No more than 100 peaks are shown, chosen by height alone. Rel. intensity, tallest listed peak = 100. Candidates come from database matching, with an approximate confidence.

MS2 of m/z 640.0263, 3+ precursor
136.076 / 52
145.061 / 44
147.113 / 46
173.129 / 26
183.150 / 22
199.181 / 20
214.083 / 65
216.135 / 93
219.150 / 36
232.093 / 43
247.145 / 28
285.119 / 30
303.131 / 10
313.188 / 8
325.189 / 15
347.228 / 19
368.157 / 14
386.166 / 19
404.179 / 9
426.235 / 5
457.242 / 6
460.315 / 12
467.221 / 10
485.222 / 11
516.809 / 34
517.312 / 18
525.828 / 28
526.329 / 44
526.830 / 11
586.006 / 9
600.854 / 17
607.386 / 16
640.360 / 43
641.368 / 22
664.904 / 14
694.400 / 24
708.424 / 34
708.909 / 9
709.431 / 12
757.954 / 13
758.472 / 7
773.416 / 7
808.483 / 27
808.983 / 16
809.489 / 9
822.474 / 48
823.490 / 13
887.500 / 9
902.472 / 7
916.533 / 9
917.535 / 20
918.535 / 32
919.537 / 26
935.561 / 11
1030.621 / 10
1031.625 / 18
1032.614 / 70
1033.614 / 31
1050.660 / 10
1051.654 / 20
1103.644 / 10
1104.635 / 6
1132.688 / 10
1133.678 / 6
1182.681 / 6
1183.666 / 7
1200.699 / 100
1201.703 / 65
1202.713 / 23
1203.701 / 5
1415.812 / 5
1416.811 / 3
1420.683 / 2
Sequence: SGSATVSKPAPLNTFLSIK
Conf.: 0.99
Mods: none; Chemical formula: C86H144N22O27; Monoisotopic mass: 1917.0571 Da; Matched intensity: 67%; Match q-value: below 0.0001; Measured neutral mass: 1917.057 Da
Fragment annotation: y1 147.113, y3 347.228, y4 460.315, y5 607.386, y6 708.424, y7 822.474, y8 935.561, y9 1032.614, y9++ 516.809, y10 1103.644, y11 1200.699, y11++ 600.854, y12++ 664.904, y13 1415.812, y14++ 757.954, y15++ 808.483, y17++ 887.500, b2 145.061, b3 232.093, b4 303.131, b5 404.179, y8-H2O 917.535, y8-NH3 918.535, y11-H2O 1182.681, y11-NH3 1183.666, b3-H2O 214.083, b4-H2O 285.119, b5-H2O 386.166, int(SK) 216.135, int(SKP) 313.188, int(PLN) 325.189, int(PLNT) 426.235, y9++ isotope 517.312, y6 isotope 709.431, y15++ isotope 808.983, y15++ 2nd isotope 809.489, y8-NH3 isotope 919.537, y9 isotope 1033.614, y11 isotope 1201.703, y11 2nd isotope 1202.713, y13 isotope 1416.811

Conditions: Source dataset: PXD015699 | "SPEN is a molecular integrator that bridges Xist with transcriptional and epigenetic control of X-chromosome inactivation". The sample was sourced from Mus musculus. Recorded for this sample: material: nuclear extract; extract: GFP-trap immunoprecipitate. Enzyme: trypsin. Note that the data were acquired on Q Exactive HF-X with HCD fragmentation.